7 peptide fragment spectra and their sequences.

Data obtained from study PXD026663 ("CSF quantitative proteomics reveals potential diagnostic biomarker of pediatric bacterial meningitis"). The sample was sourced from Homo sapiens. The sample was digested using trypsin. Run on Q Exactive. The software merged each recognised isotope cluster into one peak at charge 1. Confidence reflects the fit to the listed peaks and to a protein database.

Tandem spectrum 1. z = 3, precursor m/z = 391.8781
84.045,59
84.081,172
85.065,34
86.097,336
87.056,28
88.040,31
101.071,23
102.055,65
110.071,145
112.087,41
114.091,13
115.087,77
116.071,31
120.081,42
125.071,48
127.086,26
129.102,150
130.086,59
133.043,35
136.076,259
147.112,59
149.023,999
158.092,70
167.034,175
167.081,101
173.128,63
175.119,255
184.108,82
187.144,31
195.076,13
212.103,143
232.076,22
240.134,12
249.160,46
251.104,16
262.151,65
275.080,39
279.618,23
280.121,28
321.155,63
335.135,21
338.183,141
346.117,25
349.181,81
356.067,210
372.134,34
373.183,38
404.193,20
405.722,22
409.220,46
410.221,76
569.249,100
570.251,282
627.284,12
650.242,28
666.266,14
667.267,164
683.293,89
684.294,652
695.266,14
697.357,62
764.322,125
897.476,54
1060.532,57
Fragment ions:
147.112 → y1
404.193 → y3
697.357 → y5
349.181 → y5(2+)
405.722 → y6(2+)
897.476 → y7
1060.532 → y8
129.102 → y1-H2O
130.086 → y1-NH3
249.160 → a2
84.081 → imm K-NH3
86.097 → imm L/I
110.071 → imm H
112.087 → imm R-NH3
133.043 → imm C(cam)
136.076 → imm Y
Sequences that fit:
#1 LYSIHRPC[Carbamidomethyl]K, probability 99%
Chemical formula: C52H84N16O13S
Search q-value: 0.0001
Protein: Microfibrillar-associated protein 2 (MFAP2, P55001)

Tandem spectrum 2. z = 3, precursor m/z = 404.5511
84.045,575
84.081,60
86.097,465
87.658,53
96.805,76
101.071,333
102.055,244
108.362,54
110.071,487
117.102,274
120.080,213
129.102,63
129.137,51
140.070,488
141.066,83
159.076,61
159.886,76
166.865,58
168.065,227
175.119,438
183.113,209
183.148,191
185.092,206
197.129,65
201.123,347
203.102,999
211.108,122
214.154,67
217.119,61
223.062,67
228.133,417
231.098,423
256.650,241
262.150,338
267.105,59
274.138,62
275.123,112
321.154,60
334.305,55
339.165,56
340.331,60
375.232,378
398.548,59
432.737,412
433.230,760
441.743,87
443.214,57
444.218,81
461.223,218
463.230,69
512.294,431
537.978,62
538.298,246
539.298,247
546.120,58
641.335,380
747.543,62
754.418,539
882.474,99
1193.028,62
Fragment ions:
175.119 → y1
262.150 → y2
375.232 → y3
512.294 → y4
256.650 → y4(2+)
641.335 → y5
754.418 → y6
882.474 → y7
441.743 → y7(2+)
231.098 → b2
432.737 → y7-H2O(2+)
433.230 → y7-NH3(2+)
203.102 → a2
398.548 → p-H2O(3+)
183.113 → int. LS-H2O
201.123 → int. LS
228.133 → int. VQ
84.045 → imm E-H2O
86.097 → imm L/I
101.071 → imm Q
102.055 → imm E
110.071 → imm H
Sequences that fit:
#1 TEVQLEHLSR, probability 99%
Chemical formula: C51H86N16O18
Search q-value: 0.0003
Protein: Cell growth regulator with EF hand domain protein 1 (CGREF1, Q99674)

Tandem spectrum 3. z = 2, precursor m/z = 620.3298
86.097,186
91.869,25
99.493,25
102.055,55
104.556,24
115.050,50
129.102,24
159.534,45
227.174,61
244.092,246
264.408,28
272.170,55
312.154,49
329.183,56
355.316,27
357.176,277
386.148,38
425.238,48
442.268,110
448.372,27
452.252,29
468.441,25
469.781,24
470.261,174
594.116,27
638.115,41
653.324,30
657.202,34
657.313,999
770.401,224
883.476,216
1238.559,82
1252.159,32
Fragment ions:
272.170 → y2
657.313 → y5
770.401 → y6
883.476 → y7
115.050 → b2
244.092 → b3
357.176 → b4
470.261 → b5
452.252 → b5-H2O
329.183 → a4
442.268 → a5
227.174 → int. IL
386.148 → int. PC[Carbamidomethyl]Q
86.097 → imm L/I
102.055 → imm E
Sequences that fit:
#1 GGEILIPC[Carbamidomethyl]QPR, probability 99%
Chemical formula: C53H90N16O16S
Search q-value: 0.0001
Protein: Contactin-2 (CNTN2, Q02246)

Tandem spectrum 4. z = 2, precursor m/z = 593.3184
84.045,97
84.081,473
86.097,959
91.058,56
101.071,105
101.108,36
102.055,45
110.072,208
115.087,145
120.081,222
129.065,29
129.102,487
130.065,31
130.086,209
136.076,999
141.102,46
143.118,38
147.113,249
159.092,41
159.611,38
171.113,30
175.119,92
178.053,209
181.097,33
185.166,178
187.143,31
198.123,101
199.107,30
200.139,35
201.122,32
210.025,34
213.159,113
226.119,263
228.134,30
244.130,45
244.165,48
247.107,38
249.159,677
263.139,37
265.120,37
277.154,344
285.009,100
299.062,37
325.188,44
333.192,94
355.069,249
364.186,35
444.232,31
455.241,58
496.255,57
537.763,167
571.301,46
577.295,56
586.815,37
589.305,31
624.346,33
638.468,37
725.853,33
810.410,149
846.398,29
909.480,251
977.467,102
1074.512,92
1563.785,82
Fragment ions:
147.113 → y1
333.192 → y2
496.255 → y3
624.346 → y4
810.410 → y6
909.480 → y7
455.241 → y7(2+)
277.154 → b2
129.102 → y1-H2O
130.086 → y1-NH3
249.159 → a2
143.118 → int. VA-CO
171.113 → int. VA
185.166 → int. LV-CO
213.159 → int. LV
244.130 → int. DK
84.081 → imm K-NH3
86.097 → imm L/I
101.108 → imm K
136.076 → imm Y
159.092 → imm W
Sequences that fit:
#1 YLVADKYWK, probability 99%
Chemical formula: C59H84N12O14
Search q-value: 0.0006
Protein: Lysosomal Pro-X carboxypeptidase (PRCP, P42785)

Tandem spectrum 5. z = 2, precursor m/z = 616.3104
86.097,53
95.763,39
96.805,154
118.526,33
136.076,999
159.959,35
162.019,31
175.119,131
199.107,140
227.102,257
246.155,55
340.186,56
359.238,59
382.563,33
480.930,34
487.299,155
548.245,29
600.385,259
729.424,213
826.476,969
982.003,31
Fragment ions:
175.119 → y1
246.155 → y2
359.238 → y3
487.299 → y4
600.385 → y5
729.424 → y6
826.476 → y7
199.107 → int. PE-CO
227.102 → int. PE
340.186 → int. PEL
86.097 → imm L/I
136.076 → imm Y
Sequences that fit:
#1 [Gln->pyro-Glu]-QMYPELQIAR, probability 99%
Chemical formula: C55H86N14O16S
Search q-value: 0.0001
Protein: Amyloid beta precursor like protein 1 (APLP1, P51693)

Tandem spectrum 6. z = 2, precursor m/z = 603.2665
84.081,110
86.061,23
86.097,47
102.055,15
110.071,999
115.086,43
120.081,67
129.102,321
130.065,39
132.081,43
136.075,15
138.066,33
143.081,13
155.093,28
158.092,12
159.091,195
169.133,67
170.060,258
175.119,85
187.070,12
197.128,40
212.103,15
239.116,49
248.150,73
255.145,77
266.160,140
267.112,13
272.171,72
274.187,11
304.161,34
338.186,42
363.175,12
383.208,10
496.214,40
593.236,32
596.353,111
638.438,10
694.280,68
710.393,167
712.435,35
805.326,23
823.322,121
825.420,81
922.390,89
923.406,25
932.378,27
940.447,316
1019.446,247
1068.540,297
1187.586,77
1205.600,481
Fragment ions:
175.119 → y1
304.161 → y2
593.236 → y4
694.280 → y5
823.322 → y6
922.390 → y7
1019.446 → y8
383.208 → b3
158.092 → y1-NH3
102.055 → imm E
159.091 → imm W
Sequences that fit:
#1 WPVETC[Carbamidomethyl]EER, probability 99%
Chemical formula: C51H76N14O18S
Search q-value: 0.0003
Protein: Neuronal pentraxin-2 (NPTX2, P47972)

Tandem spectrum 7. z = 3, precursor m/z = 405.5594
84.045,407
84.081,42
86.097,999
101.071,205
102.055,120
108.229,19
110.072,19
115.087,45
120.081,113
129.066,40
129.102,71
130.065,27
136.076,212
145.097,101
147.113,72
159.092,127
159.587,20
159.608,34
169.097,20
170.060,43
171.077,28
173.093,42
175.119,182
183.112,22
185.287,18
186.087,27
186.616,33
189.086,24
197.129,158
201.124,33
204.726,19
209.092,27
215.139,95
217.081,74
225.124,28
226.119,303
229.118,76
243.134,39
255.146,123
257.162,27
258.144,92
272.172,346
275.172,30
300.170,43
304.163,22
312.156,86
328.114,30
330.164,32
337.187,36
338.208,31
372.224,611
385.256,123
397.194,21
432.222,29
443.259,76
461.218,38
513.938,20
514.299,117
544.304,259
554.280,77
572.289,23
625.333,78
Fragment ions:
147.113 → y1
275.172 → y2
372.224 → y3
186.616 → y3(2+)
443.259 → y4
544.304 → y5
243.134 → b2
572.289 → b5
129.102 → y1-H2O
257.162 → y2-H2O
258.144 → y2-NH3
225.124 → b2-H2O
338.208 → b3-H2O
554.280 → b5-H2O
102.055 → a1
215.139 → a2
145.097 → int. TA-CO
169.097 → int. AP
173.093 → int. TA
183.112 → int. TV-H2O
189.086 → int. DT-CO
201.124 → int. TV
217.081 → int. DT
226.119 → int. PQ
229.118 → int. LD
312.156 → int. LDT-H2O
330.164 → int. LDT
84.045 → imm E-H2O
84.081 → imm K-NH3
86.097 → imm L/I
101.071 → imm Q
Sequences that fit:
#1 ELLDTVTAPQK, probability 99%
Chemical formula: C53H91N13O19
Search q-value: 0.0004
Protein: Pigment epithelium-derived factor (SERPINF1, P36955)